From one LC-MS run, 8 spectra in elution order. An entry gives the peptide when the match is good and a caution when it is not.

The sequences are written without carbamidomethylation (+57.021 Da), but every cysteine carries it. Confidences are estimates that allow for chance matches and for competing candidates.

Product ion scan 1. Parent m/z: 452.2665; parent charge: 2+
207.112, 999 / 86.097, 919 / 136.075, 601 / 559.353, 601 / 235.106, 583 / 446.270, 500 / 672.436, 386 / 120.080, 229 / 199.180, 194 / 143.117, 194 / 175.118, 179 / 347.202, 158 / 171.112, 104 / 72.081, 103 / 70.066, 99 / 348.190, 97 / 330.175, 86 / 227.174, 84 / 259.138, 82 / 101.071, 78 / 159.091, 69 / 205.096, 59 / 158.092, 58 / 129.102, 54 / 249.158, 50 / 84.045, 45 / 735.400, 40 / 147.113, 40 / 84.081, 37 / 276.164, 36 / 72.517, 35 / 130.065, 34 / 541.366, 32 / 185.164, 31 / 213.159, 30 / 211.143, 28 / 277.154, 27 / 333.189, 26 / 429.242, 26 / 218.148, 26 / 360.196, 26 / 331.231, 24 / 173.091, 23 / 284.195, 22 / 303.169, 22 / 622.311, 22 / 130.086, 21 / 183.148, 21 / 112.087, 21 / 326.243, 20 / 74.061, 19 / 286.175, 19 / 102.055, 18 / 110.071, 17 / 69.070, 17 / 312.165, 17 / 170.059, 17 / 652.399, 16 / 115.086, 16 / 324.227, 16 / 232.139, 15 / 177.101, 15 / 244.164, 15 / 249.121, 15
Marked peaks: 175.118 y1+ +R; 333.189 y3+ +AS; 446.270 y4+ +I; 559.353 y5+ +L; 171.112 b2+ +IG; 158.092 y1-NH3+; 429.242 y4-NH3+; 143.117 a2+; 86.097 imm. L/I; 112.087 imm. R-NH3
Rank 1: IGSSLIASR
Confidence in the match: 0.40
Other candidates: SFQPILAK [0.05]; another sequence or form [0.55]
More than one sequence is compatible with the scan.

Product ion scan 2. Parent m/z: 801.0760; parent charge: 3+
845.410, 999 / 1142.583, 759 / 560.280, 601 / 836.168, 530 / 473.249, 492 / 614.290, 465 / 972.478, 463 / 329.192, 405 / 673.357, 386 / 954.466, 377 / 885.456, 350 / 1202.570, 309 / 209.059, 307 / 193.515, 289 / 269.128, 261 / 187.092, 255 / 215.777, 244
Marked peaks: no ion series assigned
Rank 1: unknown

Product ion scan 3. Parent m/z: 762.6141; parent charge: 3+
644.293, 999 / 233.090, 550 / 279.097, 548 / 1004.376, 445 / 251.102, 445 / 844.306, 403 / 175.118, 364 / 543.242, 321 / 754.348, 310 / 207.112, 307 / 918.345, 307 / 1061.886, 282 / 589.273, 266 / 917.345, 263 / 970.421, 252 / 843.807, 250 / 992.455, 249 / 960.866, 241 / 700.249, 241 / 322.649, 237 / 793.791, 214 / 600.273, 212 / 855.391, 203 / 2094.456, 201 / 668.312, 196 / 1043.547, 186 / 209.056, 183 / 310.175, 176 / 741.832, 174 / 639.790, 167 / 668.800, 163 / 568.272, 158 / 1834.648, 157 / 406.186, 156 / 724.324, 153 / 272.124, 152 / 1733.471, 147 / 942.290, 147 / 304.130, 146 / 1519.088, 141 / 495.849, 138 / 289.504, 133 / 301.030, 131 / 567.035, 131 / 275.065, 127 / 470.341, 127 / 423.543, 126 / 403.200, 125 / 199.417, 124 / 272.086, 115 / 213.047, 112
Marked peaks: no ion series assigned
Rank 1: not identified

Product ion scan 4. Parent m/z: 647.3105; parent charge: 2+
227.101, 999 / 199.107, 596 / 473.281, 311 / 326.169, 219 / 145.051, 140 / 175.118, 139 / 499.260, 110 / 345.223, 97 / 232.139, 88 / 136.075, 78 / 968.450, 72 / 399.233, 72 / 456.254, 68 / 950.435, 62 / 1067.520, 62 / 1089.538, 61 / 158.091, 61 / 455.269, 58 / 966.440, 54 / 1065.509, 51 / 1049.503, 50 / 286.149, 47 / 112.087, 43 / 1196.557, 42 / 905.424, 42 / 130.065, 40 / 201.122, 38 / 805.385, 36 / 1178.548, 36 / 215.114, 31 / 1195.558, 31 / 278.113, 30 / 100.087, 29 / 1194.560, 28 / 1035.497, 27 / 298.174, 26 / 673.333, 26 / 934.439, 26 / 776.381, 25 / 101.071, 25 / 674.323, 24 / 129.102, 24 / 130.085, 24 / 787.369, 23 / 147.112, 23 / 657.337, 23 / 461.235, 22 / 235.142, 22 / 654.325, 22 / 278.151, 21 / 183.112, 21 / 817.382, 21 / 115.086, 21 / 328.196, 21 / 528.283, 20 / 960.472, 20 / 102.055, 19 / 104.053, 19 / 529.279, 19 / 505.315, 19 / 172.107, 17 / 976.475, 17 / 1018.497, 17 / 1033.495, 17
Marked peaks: no ion series assigned
Rank 1: none found

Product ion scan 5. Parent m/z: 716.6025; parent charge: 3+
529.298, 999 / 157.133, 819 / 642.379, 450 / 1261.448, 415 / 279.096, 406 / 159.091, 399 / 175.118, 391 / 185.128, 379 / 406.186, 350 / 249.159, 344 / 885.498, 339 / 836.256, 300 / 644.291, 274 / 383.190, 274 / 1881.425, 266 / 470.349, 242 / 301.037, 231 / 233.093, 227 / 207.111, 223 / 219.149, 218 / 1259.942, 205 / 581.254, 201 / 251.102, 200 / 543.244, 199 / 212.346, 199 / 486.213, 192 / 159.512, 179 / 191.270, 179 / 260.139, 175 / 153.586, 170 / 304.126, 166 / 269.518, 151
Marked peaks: no ion series assigned
Rank 1: no reliable match

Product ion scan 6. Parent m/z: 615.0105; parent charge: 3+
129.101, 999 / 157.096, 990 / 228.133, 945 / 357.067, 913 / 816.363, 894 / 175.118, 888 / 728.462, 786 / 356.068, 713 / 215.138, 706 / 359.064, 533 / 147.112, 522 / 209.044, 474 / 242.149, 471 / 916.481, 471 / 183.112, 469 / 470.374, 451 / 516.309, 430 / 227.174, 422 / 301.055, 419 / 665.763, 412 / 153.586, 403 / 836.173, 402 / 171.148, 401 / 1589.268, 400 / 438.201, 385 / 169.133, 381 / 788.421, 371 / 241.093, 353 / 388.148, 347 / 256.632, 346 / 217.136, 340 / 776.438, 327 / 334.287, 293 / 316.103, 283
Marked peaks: no ion series assigned
Rank 1: not identified

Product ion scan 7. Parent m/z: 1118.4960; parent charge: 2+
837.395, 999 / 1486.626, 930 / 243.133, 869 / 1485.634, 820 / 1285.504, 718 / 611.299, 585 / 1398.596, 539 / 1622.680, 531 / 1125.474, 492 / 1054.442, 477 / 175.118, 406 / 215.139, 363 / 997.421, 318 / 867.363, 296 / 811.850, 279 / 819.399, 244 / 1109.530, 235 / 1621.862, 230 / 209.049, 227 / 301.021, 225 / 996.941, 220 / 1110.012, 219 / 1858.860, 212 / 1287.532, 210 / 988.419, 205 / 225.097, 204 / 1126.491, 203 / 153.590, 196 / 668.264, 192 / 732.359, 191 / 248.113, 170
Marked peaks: no ion series assigned
Rank 1: no confident match

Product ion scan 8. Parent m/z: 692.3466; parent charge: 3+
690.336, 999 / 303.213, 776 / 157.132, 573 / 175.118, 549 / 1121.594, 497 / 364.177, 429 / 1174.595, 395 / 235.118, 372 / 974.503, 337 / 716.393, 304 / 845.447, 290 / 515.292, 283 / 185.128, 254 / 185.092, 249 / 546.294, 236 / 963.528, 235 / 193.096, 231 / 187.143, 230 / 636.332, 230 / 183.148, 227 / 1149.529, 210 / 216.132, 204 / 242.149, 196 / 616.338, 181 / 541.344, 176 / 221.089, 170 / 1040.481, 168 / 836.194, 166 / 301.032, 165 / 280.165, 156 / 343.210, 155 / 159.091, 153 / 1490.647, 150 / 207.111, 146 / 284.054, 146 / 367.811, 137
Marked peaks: no ion series assigned
Rank 1: none found

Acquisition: The sample derives from Nitrospira moscoviensis. Sample details: run type: fraction series; strain: M-1; genome: NZ_CP011801.1; material: cells; medium: NOB mineral salts medium with nitrite; setting: membrane bioreactor, steady state; extract: soluble protein fraction, high pH reversed-phase fractionated; fraction: high pH fraction 5. The protease here was trypsin. Which instrument? Q Exactive.